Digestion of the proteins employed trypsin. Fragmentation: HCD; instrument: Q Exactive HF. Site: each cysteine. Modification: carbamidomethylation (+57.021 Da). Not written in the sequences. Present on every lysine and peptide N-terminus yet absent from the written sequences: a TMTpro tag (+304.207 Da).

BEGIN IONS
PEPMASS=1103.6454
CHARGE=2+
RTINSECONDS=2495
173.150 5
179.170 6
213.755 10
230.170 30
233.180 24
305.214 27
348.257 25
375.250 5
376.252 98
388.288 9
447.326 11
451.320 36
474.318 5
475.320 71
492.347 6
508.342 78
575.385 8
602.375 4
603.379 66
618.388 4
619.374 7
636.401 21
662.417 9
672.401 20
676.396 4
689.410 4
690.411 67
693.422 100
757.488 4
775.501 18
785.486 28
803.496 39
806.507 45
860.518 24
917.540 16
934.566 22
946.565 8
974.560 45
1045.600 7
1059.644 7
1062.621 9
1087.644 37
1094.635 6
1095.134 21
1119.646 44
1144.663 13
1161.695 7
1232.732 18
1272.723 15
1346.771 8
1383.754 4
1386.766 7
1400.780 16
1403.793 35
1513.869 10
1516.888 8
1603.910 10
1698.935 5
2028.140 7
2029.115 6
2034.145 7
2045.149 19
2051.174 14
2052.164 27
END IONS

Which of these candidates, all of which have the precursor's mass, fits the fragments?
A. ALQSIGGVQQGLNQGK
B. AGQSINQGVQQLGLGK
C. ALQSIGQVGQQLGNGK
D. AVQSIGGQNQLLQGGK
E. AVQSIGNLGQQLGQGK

Option E, AVQSIGNLGQQLGQGK. The counts of b and y ions that match are 5 for A, 5 for B, 4 for C, 20 for D and 26 for E.

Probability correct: 99%
Fragment annotation: 693.422 -> y(4) | 376.252 -> b(1) | 508.342 -> y(2) | 475.320 -> b(2) | 690.411 -> b(4) | 603.379 -> b(3) | 974.560 -> b(7) | 806.507 -> y(5) | 1119.646 -> y(8) | 803.496 -> b(5) | 1087.644 -> b(8) | 451.320 -> y(1) | 1403.793 -> y(11) | 785.486 -> b(5)-H2O | 305.214 -> tag ion | 348.257 -> a(1) | 860.518 -> b(6) | 934.566 -> y(6) | 636.401 -> y(3) | 1095.134 -> precursor-NH3++ | 672.401 -> b(4)-H2O | 775.501 -> a(5) | 1232.732 -> y(9) | 917.540 -> y(6)-NH3 | 1400.780 -> b(11) | 1272.723 -> b(10) | 1144.663 -> b(9) | 447.326 -> a(2) | 1513.869 -> b(12) | 1603.910 -> y(13) | 662.417 -> a(4) | 1062.621 -> y(7) | 946.565 -> a(7) | 1516.888 -> y(12) | 1346.771 -> y(10) | 575.385 -> a(3) | 1059.644 -> a(8) | 1045.600 -> y(7)-NH3 | 619.374 -> y(3)-NH3 | 1386.766 -> y(11)-NH3 | 1094.635 -> precursor-H2O++ | 1698.935 -> b(14) | 676.396 -> y(4)-NH3 | 1383.754 -> b(11)-NH3 | 618.388 -> y(3)-H2O